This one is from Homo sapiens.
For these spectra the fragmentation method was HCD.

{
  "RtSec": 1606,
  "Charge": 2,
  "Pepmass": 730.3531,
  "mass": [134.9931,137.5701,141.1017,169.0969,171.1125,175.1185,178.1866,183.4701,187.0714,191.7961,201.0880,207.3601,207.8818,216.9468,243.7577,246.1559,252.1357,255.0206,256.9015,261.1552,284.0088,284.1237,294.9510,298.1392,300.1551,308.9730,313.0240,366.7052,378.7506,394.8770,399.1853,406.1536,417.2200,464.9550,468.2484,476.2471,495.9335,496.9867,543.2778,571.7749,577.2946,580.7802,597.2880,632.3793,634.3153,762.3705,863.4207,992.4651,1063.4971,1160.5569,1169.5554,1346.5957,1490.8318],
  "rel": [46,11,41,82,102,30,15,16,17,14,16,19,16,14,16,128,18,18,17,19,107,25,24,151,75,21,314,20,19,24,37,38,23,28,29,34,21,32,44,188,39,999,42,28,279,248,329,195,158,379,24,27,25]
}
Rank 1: LGEPAETQGTTEAR (very high)
Formula: C59H98N18O25; Theoretical neutral mass: 1458.6951 Da; Mass error: -2.3 ppm; Intensity explained: 77%; Bond coverage: 11 of 13; Protein: Growth arrest and DNA damage-inducible protein GADD45 beta (GADD45B, O75293); Position in protein: 102-115; Stretches of unproven order: L1-G2, T11-E12
Fragment ions: 141.1017 -> internal-PA-CO, 169.0969 -> internal-PA, 171.1125 -> b2+, 175.1185 -> y1+, 187.0714 -> internal-GE, 201.0880 -> internal-AE, 246.1559 -> y2+, 284.1237 -> internal-GEP, 298.1392 -> internal-EPA, 300.1551 -> b3+, 399.1853 -> internal-PAET, 468.2484 -> b5+, 476.2471 -> y4+, 571.7749 -> y11-H2O++, 577.2946 -> y5+, 580.7802 -> y11++, 597.2880 -> b6+, 634.3153 -> y6+, 762.3705 -> y7+, 863.4207 -> y8+, 992.4651 -> y9+, 1063.4971 -> y10+, 1160.5569 -> y11+